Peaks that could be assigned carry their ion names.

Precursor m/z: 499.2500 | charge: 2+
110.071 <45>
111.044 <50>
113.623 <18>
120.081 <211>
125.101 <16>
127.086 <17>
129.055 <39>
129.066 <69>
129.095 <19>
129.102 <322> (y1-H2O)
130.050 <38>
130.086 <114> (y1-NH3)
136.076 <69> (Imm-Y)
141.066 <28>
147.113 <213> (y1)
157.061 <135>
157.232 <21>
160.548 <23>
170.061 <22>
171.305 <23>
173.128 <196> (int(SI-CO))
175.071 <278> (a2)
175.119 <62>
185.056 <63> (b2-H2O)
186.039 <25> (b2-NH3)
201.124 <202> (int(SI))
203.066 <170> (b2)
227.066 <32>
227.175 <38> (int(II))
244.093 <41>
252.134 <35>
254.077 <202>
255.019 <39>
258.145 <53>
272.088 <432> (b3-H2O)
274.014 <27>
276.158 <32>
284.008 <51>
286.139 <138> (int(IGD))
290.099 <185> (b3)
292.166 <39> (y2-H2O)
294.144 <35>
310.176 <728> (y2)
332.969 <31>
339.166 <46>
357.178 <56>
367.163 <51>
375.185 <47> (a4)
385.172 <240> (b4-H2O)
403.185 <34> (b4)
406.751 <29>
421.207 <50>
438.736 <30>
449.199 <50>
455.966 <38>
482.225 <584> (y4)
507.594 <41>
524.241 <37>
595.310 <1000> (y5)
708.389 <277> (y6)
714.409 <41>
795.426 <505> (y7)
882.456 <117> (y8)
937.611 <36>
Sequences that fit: {"N(deam)SSIIGDYK": "90%"}
Molecular formula: C43H68N10O17
Precursor mass error: +9.1 ppm
Bonds covered: 7 of 8
Species: Homo sapiens
Order not shown by the fragments: G6-D7

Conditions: The sample was prepared from Homo sapiens. Digest: trypsin. MS2 fragmentation method: HCD.